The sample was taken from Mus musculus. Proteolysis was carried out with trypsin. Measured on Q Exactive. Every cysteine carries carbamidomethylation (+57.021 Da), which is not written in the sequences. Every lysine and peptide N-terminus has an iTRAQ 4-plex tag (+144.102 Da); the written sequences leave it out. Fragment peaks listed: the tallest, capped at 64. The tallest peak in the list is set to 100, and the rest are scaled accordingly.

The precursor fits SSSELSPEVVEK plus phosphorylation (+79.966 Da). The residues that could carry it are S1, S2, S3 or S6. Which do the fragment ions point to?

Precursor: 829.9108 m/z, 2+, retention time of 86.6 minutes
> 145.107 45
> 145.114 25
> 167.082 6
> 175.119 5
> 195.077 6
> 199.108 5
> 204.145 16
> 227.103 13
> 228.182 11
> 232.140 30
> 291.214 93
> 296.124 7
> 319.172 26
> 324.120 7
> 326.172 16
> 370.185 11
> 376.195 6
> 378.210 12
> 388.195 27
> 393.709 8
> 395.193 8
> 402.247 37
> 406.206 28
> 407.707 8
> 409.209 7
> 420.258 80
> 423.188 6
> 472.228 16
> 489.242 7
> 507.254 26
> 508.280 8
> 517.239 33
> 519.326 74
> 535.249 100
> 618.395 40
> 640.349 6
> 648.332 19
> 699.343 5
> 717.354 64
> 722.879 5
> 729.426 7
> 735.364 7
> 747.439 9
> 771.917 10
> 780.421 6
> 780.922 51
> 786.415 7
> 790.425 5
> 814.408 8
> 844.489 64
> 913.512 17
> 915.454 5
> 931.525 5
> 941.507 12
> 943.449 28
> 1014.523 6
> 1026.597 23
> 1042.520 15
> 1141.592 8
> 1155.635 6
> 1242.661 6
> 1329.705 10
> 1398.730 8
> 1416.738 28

A fit to b3 at 406.206, b4 at 535.249 and b5 at 648.332 is obtained with S6 and not with S3. Ion evidence (b2 at 319.172, b3 at 406.206 and b4 at 535.249) fits S6, not S2. b1 at 232.140, b3 at 406.206 and b4 at 535.249 can be explained by S6 but not by S1. The site is S6: SSSELS[Phospho]PEVVEK.

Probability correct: 99%
Peak identities:
y1: 291.21
y2: 420.26
y3: 519.33
y4: 618.40
y5: 747.44
y6: 844.49
b1: 232.14
b2: 319.17
b3: 406.21
b4: 535.25
b5: 648.33
y2-H2O: 402.25
y5-H2O: 729.43
y7-H3PO4: 913.51
y8-H3PO4: 1026.60
y9-H3PO4: 1155.64
y10-H3PO4: 1242.66
y11-H3PO4: 1329.71
b3-H2O: 388.20
b4-H2O: 517.24
b6-H3PO4: 717.35
b7-H3PO4: 814.41
b8-H3PO4: 943.45
b9-H3PO4: 1042.52
b10-H3PO4: 1141.59
a1: 204.15
a3: 378.21
a4: 507.25
precursor-H3PO4²⁺: 780.92
PE-CO internal: 199.11
PE internal: 227.10
PEV internal: 326.17